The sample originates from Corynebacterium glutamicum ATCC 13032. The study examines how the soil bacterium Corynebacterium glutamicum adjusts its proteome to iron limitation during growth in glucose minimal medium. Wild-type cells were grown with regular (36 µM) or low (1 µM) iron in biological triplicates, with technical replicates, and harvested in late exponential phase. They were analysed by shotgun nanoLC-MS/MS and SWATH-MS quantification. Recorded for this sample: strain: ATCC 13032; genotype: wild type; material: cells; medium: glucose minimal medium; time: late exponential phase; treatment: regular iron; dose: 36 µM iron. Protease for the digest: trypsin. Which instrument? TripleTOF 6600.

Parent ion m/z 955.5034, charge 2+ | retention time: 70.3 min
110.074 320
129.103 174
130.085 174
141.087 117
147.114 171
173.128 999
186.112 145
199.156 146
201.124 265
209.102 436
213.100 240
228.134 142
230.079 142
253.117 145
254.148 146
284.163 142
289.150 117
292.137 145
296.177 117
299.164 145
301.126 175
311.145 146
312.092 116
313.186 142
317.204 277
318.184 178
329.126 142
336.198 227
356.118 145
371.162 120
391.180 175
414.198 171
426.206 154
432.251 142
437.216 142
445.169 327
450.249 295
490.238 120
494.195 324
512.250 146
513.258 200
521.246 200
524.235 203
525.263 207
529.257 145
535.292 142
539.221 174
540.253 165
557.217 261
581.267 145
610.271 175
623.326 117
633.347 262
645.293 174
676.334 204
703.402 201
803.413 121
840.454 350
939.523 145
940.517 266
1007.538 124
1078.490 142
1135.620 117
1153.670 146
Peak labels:
147.114: y1 +K
432.251: y4 +DGL
703.402: y7 +ATV
840.454: y8 +H
939.523: y9 +V
201.124: b2 +SL
645.293: b7
129.103: y1-H2O
130.085: y1-NH3
1135.620: y11-NH3
557.217: b6-NH3
173.128: a2
313.186: internal NVV
414.198: internal DNAI
450.249: internal NVVH
110.074: imm. H
Hits: {"SLGSDNAINVVHATVDGLK": "90%"}
Precursor mass error: +0.9 ppm
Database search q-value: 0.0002
Residues the ladder does not order: S1-L2, G3-A7, I8-V10, A13-V15, D16-L18